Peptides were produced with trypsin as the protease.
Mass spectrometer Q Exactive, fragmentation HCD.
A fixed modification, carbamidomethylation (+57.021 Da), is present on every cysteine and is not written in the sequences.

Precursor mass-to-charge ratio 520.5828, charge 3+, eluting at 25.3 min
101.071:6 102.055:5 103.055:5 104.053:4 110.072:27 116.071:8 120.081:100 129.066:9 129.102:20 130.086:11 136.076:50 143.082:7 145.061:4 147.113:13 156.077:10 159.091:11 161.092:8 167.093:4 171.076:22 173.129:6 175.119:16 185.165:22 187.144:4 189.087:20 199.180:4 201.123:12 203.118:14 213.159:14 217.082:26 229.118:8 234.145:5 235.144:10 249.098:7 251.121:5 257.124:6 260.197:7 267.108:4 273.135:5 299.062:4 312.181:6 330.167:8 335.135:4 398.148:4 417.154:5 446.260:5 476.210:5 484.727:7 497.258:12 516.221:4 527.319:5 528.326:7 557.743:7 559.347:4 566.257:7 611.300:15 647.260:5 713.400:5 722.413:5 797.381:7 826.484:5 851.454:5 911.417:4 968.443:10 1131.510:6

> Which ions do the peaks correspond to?
175.119: y1+
312.181: y2+
497.258: y4+
611.300: y5+
797.381: y6+
911.417: y7+
968.443: y8+
484.727: y8++
1131.510: y9+
566.257: y9++
217.082: b2+
330.167: b3+
476.210: y8-NH3++
557.743: y9-NH3++
189.087: a2+
335.135: internal YGN
101.071: imm Q
110.072: imm H
136.076: imm Y
159.091: imm W

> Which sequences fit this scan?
{"TDIVYGNWNGQHR": 0.99}

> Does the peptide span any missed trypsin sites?
No missed sites.

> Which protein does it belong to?
Cartilage acidic protein 1 isoform X1 (LOC106591788, A0A1S3QEX0), residues 318 to 330; number of other genes with the same peptide: 1.

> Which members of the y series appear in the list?
y1, y2, y4, y5, y6, y7, y8 and y9.